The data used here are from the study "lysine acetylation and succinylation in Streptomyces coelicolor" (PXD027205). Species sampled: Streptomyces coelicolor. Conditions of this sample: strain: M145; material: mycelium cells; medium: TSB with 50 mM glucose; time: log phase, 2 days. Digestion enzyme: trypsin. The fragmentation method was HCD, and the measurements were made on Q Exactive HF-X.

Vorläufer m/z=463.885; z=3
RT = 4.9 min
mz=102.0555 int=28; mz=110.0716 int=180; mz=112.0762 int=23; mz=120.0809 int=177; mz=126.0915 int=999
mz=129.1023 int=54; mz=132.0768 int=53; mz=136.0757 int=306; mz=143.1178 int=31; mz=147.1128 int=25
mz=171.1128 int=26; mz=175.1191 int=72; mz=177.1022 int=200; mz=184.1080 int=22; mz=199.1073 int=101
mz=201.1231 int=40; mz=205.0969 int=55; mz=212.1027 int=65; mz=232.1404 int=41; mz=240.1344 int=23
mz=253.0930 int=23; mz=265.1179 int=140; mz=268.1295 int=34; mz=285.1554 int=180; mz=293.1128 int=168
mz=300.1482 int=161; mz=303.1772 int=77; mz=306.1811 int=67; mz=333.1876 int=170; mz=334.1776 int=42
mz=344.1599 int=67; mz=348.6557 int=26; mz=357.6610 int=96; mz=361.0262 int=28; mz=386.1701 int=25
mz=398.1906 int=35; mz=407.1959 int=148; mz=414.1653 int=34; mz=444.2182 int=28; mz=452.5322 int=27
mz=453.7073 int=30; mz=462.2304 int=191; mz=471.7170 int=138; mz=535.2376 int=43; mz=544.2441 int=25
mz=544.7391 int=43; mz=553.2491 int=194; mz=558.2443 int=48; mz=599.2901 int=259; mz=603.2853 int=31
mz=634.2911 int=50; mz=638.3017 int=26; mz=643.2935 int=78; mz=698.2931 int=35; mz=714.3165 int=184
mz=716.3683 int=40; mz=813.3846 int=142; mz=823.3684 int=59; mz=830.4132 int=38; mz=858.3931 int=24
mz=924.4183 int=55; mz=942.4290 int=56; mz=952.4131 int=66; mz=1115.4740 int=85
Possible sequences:
  NK[Acetyl]YEVDHETGR | confident
Formula: C58H88N18O22
Backbone bonds with an ion: 10 of 10
Labelled peaks:
| m/z | ion |
|---|---|
| 175.1191 | y1 |
| 232.1404 | y2 |
| 333.1876 | y3 |
| 462.2304 | y4 |
| 599.2901 | y5 |
| 300.1482 | y5(2+) |
| 714.3165 | y6 |
| 357.6610 | y6(2+) |
| 813.3846 | y7 |
| 407.1959 | y7(2+) |
| 942.4290 | y8 |
| 471.7170 | y8(2+) |
| 553.2491 | y9(2+) |
| 638.3017 | y10(2+) |
| 285.1554 | b2 |
| 444.2182 | y4-H2O |
| 348.6557 | y6-H2O(2+) |
| 398.1906 | y7-H2O(2+) |
| 924.4183 | y8-H2O |
| 544.2441 | y9-H2O(2+) |
| 544.7391 | y9-NH3(2+) |
| 268.1295 | b2-NH3 |
| 253.0930 | int(DH) |
| 265.1179 | int(YE-CO) |
| 293.1128 | int(YE) |
| 306.1811 | int(K[Acetyl]Y-CO) |
| 334.1776 | int(K[Acetyl]Y) |
| 102.0555 | Imm-E |
| 110.0716 | Imm-H |
| 126.0915 | Imm-K(ac)-NH3 |
| 136.0757 | Imm-Y |
| 143.1178 | Imm-K(ac) |